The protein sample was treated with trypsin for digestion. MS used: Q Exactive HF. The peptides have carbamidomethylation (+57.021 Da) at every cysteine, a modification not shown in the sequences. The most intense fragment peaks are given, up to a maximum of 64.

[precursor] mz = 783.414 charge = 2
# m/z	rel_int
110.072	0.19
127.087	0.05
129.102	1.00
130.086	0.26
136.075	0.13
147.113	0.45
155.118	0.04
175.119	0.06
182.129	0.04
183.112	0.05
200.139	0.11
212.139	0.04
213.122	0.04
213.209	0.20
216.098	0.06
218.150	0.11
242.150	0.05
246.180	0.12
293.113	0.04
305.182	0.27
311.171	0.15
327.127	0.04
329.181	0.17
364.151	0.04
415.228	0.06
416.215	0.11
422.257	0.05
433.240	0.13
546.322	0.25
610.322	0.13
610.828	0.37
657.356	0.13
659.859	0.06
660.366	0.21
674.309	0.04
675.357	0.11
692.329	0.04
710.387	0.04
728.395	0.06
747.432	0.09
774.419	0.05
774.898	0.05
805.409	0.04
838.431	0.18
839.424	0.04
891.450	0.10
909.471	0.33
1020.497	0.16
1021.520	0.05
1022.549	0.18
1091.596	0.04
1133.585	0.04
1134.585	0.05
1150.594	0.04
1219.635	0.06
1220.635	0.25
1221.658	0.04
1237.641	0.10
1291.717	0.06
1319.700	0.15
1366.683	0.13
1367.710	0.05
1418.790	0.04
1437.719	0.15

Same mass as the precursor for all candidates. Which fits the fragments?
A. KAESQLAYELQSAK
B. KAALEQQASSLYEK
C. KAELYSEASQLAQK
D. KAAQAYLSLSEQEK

A; KAESQLAYELQSAK.

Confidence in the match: 0.99
Fragment matches:
147.11,y1+
218.15,y2+
305.18,y3+
433.24,y4+
546.32,y5+
838.43,y7+
909.47,y8+
1022.55,y9+
1237.64,y11+
1366.68,y12+
1437.72,y13+
200.14,b2+
329.18,b3+
416.22,b4+
657.36,b6+
728.40,b7+
891.45,b8+
1020.50,b9+
1133.59,b10+
129.10,y1-H2O+
130.09,y1-NH3+
415.23,y4-H2O+
1219.64,y11-H2O+
610.32,y11-H2O++
182.13,b2-H2O+
183.11,b2-NH3+
311.17,b3-H2O+
710.39,b7-H2O+
774.90,p-NH3++
216.10,int SQ
242.15,int QL
293.11,int YE
364.15,int AYE
136.08,imm. Y
1134.59,b10+ isotope